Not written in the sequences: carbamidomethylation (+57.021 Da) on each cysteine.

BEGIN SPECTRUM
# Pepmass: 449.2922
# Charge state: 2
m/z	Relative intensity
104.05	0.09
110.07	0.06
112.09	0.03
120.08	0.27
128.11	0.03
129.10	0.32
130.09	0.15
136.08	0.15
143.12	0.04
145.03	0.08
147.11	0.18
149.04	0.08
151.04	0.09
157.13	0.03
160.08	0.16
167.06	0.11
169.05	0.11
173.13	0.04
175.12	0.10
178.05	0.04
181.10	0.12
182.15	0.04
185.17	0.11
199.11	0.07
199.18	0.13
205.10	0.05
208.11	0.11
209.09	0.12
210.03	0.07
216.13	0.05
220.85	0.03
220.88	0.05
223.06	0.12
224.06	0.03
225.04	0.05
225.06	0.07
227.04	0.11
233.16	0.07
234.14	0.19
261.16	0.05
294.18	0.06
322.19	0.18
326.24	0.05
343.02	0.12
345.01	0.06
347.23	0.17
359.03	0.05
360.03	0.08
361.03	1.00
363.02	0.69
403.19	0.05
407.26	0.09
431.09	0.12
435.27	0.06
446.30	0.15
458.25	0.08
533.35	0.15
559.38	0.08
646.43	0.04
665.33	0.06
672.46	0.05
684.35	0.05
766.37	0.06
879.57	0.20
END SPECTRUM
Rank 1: QPLLVLSK, 0.99
PTMs: none | Elemental formula: C42H76N10O11 | Calculated mass: 896.5695 Da | Explained intensity: 24% | Bond coverage: 6 of 7 | Measured neutral mass: 896.570 Da | Order not fixed by the main ion series: Q1-P2
Peak labels:
129.10	y1-H2O
130.09	y1-NH3
147.11	y1
208.11	b2-H2O
209.09	b2-NH3
216.13	y2-H2O
234.14	y2
326.24	int(LLV)
347.23	y3
446.30	y4
533.35	b5-H2O
559.38	y5
646.43	b6-H2O
672.46	y6

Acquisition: Protein cleavage by trypsin. MS instrument: Orbitrap Fusion. Peaks come from MaxQuant's processed lists, in which most multiply charged fragments are given as 1+.